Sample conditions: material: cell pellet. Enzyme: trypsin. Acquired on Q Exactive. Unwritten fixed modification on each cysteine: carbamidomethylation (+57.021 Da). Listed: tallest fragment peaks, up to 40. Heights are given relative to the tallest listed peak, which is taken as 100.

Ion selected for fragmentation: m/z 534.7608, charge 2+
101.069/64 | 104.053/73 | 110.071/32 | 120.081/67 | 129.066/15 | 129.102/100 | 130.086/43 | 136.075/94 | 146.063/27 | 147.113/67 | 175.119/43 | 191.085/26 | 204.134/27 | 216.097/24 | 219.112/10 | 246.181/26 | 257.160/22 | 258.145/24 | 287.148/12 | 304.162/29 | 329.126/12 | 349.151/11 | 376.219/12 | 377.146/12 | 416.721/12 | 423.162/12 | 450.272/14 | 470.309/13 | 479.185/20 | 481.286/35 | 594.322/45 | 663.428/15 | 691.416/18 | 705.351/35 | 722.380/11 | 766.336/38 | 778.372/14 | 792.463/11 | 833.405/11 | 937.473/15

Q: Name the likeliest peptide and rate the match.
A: MSQQGSGFVK
Confidence: 0.99

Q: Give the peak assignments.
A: 147.113 -> y1, 246.181 -> y2, 450.272 -> y4, 594.322 -> y6, 722.380 -> y7, 937.473 -> y9, 129.102 -> y1-H2O, 130.086 -> y1-NH3, 376.219 -> y3-NH3, 705.351 -> y7-NH3, 833.405 -> y8-NH3, 416.721 -> y8-H2O^2+, 329.126 -> b3-H2O, 191.085 -> a2, 304.162 -> int GFV, 349.151 -> int GSGF, 101.069 -> immonium Q, 104.053 -> immonium M, 120.081 -> immonium F

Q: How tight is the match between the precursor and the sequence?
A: Calculated m/z: 534.7608; error: +0.1 ppm.